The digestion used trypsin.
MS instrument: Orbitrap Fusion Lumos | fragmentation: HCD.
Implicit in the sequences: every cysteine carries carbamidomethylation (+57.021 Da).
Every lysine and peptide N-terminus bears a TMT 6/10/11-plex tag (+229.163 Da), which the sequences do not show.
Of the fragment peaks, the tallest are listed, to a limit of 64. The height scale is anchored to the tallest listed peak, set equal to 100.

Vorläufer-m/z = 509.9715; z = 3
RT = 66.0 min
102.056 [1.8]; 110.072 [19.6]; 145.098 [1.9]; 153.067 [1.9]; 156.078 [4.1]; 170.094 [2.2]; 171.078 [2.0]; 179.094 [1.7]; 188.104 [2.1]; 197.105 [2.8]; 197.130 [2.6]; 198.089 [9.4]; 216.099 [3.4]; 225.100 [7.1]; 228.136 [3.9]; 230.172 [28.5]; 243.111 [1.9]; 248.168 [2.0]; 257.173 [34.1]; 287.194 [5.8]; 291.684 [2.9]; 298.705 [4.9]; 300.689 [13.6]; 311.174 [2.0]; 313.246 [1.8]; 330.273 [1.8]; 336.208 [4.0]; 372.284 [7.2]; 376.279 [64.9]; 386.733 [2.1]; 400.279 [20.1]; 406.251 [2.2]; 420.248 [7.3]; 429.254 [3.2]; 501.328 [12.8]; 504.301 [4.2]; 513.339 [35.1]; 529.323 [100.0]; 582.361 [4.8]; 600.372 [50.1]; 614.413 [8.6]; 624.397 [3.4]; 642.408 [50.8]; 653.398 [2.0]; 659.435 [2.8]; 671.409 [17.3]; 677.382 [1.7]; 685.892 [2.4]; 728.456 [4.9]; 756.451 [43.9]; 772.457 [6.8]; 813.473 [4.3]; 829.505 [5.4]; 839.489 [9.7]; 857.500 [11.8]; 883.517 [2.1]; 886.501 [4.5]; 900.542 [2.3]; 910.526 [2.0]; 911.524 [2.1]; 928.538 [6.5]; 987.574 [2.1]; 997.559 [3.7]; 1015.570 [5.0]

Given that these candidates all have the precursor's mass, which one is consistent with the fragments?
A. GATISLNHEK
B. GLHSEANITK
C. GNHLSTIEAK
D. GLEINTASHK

D - GLEINTASHK. Totals of matched b and y ions: 2 for A, 3 for B, 2 for C and 18 for D.

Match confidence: high
Ion assignments: {"102.056": "E immonium", "110.072": "H immonium", "188.104": "int. NT-CO", "197.105": "int. SH-CO", "198.089": "int. NT-H2O", "216.099": "int. NT", "225.100": "int. SH", "228.136": "int. IN", "230.172": "intact tag", "257.173": "y2++", "287.194": "b1", "291.684": "y3-H2O++", "300.689": "y3++", "336.208": "y4++", "372.284": "a2", "376.279": "y1", "386.733": "y5++", "400.279": "b2", "501.328": "a3", "504.301": "p-NH3+++", "513.339": "y2", "529.323": "b3", "582.361": "y3-H2O", "600.372": "y3", "614.413": "a4", "624.397": "b4-H2O", "642.408": "b4", "653.398": "y4-H2O", "671.409": "y4", "728.456": "a5", "756.451": "b5", "772.457": "y5", "829.505": "a6", "839.489": "b6-H2O", "857.500": "b6", "886.501": "y6", "900.542": "a7", "910.526": "b7-H2O", "911.524": "b7-H2O isotope", "928.538": "b7", "987.574": "a8", "997.559": "b8-H2O", "1015.570": "b8"}